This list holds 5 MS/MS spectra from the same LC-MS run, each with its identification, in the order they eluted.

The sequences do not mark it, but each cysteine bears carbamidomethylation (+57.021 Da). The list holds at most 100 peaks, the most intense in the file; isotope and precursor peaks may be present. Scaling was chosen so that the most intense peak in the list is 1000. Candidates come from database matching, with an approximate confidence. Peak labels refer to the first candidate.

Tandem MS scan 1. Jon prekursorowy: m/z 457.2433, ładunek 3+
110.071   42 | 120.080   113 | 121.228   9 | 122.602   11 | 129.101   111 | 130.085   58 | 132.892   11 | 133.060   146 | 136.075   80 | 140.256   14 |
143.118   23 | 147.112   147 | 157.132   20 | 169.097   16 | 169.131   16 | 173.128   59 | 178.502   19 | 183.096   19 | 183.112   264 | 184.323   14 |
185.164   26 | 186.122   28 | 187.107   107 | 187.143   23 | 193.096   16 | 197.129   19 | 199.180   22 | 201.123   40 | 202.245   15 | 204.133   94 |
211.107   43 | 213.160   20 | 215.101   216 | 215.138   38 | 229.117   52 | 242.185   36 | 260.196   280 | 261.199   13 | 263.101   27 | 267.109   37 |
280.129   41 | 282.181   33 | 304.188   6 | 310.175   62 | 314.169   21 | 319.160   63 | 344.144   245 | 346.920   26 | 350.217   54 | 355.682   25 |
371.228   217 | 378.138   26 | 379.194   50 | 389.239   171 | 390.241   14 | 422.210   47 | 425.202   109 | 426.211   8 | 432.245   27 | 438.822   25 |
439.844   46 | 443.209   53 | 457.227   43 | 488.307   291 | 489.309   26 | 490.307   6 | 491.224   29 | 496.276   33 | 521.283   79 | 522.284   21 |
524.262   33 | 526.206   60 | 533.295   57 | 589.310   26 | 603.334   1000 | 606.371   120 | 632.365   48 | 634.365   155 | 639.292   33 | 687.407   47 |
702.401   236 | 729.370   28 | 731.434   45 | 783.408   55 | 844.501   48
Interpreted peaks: 147.112 = y1, 204.133 = y2, 319.160 = y3, 432.245 = y4, 533.295 = y5, 632.365 = y6, 731.434 = y7, 844.501 = y8, 526.206 = b4, 639.292 = b5, 129.101 = y1-H2O, 130.085 = y1-NH3, 186.122 = y2-H2O, 187.107 = y2-NH3, 110.071 = imm H
What it could be:
1. MQEHLVVTLDGK	very likely, 90%
Formula: C59H100N16O19S
Species: Staphylococcus aureus
Observed mass: 1368.708 Da
Residues whose order the peaks leave open: M1-H4

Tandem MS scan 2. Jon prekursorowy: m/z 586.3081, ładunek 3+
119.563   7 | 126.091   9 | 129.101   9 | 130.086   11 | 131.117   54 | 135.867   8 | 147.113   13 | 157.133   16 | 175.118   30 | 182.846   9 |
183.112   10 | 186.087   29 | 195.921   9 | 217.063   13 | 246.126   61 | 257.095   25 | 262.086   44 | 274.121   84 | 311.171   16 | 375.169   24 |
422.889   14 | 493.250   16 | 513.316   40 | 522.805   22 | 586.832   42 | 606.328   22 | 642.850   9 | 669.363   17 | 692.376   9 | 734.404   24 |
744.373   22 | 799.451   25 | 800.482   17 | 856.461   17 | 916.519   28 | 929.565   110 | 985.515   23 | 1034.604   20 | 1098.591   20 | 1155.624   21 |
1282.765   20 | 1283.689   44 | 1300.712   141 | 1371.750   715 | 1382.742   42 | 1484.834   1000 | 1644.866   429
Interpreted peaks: 147.113 = y1, 606.328 = y6, 985.515 = y9, 1098.591 = y10, 1382.742 = y13, 262.086 = b2, 375.169 = b3, 129.101 = y1-H2O, 130.086 = y1-NH3, 1034.604 = y10-CH4SO, 311.171 = b3-CH4SO
What it could be:
1. M(+15.99)NIGQVLELHLGM(+15.99)AAK	very likely, 90%
Formula: C75H129N21O23S2
Species: Staphylococcus aureus
Observed mass: 1755.902 Da
Residues whose order the peaks leave open: M1-N2, G4-V6, E8-H10, L11-A15
Probable co-eluting peptide: LCLAQQDIFRPQLR, charge 3, m/z 586.65; its peaks: 175.118 = y1, 274.121 = b2, 513.316 = y4, 929.565 = y7, 1300.712 = y10, 1371.750 = y11, 1484.834 = y12, 1644.866 = y13

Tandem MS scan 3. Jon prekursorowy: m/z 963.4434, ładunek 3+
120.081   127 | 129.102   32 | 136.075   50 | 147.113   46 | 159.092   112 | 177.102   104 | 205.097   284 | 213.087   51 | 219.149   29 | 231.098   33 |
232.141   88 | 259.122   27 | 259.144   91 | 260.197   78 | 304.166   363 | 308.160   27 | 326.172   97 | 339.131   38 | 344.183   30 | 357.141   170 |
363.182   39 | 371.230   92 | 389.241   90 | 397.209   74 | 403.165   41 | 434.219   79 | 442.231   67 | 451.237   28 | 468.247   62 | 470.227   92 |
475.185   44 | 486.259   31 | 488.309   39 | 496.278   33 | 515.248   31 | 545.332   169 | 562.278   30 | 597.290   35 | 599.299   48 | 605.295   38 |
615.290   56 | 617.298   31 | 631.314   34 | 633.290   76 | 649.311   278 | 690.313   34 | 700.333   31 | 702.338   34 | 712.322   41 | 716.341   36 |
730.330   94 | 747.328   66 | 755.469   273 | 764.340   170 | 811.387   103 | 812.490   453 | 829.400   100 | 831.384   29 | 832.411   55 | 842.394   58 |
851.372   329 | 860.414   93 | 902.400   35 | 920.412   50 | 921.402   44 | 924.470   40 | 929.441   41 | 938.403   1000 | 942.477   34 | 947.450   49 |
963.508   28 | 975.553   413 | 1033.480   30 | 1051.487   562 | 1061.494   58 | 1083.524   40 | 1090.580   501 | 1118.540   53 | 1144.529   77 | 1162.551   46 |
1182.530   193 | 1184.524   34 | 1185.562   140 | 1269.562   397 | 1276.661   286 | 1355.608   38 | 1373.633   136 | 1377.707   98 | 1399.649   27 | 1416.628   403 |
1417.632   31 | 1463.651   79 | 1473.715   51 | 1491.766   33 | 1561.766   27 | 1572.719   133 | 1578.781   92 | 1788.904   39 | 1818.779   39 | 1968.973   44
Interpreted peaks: 232.141 = y2, 363.182 = y3, 434.219 = y4, 562.278 = y5, 649.311 = y6, 764.340 = y7, 851.372 = y8, 938.403 = y9, 1051.487 = y10, 1182.530 = y11, 1269.562 = y12, 1416.628 = y13, 1572.719 = y15, 1818.779 = y17, 231.098 = b2, 344.183 = b3, 486.259 = b5, 730.330 = b7, 829.400 = b8, 942.477 = b9, 1185.562 = b11, 1373.633 = b13, 1033.480 = y10-H2O, 213.087 = b2-H2O, 326.172 = b3-H2O, 397.209 = b4-H2O, 468.247 = b5-H2O, 597.290 = b6-H2O, 712.322 = b7-H2O, 811.387 = b8-H2O, 924.470 = b9-H2O, 1355.608 = b13-H2O, 403.165 = internal DMGV, 120.081 = imm F, 1417.632 = y13 iso1
What it could be:
1. ETIAAEDVLQDMGVFSMISSDSQAMGR	near certain, 99%
Formula: C119H194N32O45S3
Species: Staphylococcus aureus
Observed mass: 2887.308 Da
Residues whose order the peaks leave open: E1-T2, E6-D7, G26-R27
Probable co-eluting peptide: GFVFPGSDIYGGLSNTWDYGPLGVELK, charge 3, m/z 963.48; its peaks: 147.113 = y1, 205.097 = b2, 260.197 = y2, 304.166 = b3, 389.241 = y3, 451.237 = b4, 488.309 = y4, 545.332 = y5, 755.469 = y7, 812.490 = y8, 975.553 = y9, 1083.524 = b10, 1090.580 = y10, 1276.661 = y11, 1377.707 = y12, 1578.781 = y14, 1968.973 = y18

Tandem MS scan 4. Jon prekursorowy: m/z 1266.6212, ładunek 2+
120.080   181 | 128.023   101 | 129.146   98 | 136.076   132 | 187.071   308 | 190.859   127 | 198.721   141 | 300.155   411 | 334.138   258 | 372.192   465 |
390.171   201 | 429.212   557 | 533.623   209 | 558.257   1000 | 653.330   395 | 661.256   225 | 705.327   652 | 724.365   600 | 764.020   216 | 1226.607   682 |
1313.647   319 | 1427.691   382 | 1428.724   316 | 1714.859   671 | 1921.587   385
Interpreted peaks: 653.330 = y5, 724.365 = y6, 1226.607 = y10, 1313.647 = y11, 1427.691 = y12, 1714.859 = y15, 372.192 = b3, 429.212 = b4, 558.257 = b5, 705.327 = b6, 187.071 = internal GE, 300.155 = internal IGE, 334.138 = internal GEF, 390.171 = internal PEY, 120.080 = imm F, 136.076 = imm Y
What it could be:
1. (-17.03)-QFIGEFISSLNSPEYIANQYTK	very likely, 90%
Formula: C117H170N26O37
Observed mass: 2531.228 Da
Residues whose order the peaks leave open: Q1-I3, S8-L10, P13-I16, N18-K22

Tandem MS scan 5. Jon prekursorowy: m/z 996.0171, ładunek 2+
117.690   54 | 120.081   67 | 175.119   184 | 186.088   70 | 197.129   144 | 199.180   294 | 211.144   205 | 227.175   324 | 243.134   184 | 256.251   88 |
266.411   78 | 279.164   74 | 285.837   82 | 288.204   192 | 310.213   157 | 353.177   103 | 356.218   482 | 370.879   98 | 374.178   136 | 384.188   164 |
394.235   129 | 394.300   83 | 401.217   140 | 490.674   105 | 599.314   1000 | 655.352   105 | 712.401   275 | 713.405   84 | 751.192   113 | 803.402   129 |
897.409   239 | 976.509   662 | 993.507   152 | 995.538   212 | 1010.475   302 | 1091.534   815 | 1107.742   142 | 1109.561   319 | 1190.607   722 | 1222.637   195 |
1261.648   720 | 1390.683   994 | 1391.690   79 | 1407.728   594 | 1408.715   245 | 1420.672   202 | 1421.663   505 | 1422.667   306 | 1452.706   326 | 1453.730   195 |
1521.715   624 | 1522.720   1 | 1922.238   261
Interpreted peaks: 175.119 = y1, 288.204 = y2, 897.409 = y7, 1109.561 = y9, 1222.637 = y10, 1407.728 = y12, 243.134 = b2, 1390.683 = y12-NH3, 353.177 = b3-H2O, 120.081 = imm F, 1391.690 = y12-NH3 iso1
What it could be:
1. ELQNVGQIVLSMFEDIR	very likely, 90%
Formula: C87H143N23O28S
Observed mass: 1990.020 Da
Residues whose order the peaks leave open: E1-L2, Q3-V5, G6-Q7, V9-L10, S11-D15
Probable co-eluting peptide: ILELMEAVDTYIPTPER, charge 2, m/z 995.51; its peaks: 227.175 = b2, 356.218 = b3, 401.217 = y3, 599.314 = y5, 712.401 = y6, 976.509 = y8, 1091.534 = y9, 1190.607 = y10, 1261.648 = y11, 1521.715 = y13

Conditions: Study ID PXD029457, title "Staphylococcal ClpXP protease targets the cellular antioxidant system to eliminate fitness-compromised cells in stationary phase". Sample from Staphylococcus aureus. Proteolysis was carried out with trypsin. Instrument used: Orbitrap Fusion Lumos.